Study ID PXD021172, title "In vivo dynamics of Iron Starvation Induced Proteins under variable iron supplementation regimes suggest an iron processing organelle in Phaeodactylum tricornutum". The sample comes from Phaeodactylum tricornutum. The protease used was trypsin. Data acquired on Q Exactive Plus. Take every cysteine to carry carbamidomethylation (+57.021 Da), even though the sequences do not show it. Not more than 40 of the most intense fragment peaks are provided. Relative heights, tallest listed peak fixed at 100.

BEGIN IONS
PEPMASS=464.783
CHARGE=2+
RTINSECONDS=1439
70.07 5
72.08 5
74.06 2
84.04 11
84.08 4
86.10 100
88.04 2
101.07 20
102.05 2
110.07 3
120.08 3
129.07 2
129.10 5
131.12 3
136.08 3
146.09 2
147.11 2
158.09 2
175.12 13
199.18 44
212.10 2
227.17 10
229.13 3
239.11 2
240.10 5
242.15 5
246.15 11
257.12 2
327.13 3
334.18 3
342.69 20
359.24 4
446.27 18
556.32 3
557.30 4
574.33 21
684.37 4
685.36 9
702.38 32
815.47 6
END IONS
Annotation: 86.10 -> immonium L/I, 199.18 -> a2, 702.38 -> y6, 574.33 -> y5, 101.07 -> immonium Q, 342.69 -> y6-H2O++, 446.27 -> y4, 175.12 -> y1, 84.04 -> immonium Q-NH3, 246.15 -> y2, 227.17 -> b2, 685.36 -> y6-NH3, 815.47 -> y7, 242.15 -> int. LQ, 557.30 -> y5-NH3, 359.24 -> y3, 684.37 -> y6-H2O, 229.13 -> y2-NH3, 556.32 -> y5-H2O, 257.12 -> int. QQ, 158.09 -> y1-NH3
Peptide candidates:
  LLQQSLAR (0.99)
Modifications: none; Backbone bonds with an ion: 7 of 7; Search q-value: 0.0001; Source protein: Uncharacterized protein (PHATRDRAFT_49301, B7GA54); Location: 8-15; Species: Phaeodactylum tricornutum; Order not shown by the fragments: none